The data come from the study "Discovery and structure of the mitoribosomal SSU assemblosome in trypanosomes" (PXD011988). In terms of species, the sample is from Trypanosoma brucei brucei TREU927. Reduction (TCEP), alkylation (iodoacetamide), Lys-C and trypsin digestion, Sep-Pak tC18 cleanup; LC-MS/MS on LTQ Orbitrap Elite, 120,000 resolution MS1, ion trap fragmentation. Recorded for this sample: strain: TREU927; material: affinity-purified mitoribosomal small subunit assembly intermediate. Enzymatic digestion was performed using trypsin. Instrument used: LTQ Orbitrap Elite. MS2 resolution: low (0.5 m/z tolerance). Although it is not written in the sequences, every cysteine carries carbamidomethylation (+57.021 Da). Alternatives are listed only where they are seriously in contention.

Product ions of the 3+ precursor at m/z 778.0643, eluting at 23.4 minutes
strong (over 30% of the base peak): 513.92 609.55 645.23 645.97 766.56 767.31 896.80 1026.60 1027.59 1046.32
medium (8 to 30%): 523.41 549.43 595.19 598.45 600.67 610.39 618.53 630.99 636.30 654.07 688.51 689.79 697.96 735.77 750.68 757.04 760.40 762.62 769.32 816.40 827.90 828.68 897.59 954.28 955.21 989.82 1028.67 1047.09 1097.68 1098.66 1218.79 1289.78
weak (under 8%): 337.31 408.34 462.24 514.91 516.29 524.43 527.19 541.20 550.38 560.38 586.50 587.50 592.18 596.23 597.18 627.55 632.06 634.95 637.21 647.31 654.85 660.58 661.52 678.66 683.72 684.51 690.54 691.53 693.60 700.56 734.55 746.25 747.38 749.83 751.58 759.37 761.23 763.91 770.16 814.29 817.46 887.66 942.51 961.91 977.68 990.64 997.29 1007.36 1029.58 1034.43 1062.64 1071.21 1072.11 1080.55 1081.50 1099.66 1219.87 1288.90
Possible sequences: {"QILADHLYGSHAPLQQQQER": "secure, 99%"}
Chemical formula: C101H158N32O32
Bond coverage: 12 of 19
From protein: Archaic Translocase of outer membrane 14 kDa subunit (Tb11.02.3310, Q385K8)
Organism: Trypanosoma brucei
Observed mass: 2331.171 Da
Annotation: b3-H2O (337.31); b4-H2O (408.34); y8(2+) (513.92); b5-H2O (523.41); b5-H2O M+1 (524.43); y9(2+) or b15(3+) (549.43); y4 (560.38); b11(2+) (618.53); b12(2+) (654.07); y5 (688.51); y12(2+) (689.79); y18(3+) (697.96); y19(3+) (735.77); y13-H2O(2+) (762.62); y6 (816.40); y6 M+1 (817.46); y14(2+) (827.90); y15(2+) (896.80); y16(2+) (954.28); y17(2+) (989.82); y8 (1026.60); y8 M+1 (1027.59); y18(2+) (1046.32); y9 (1097.68)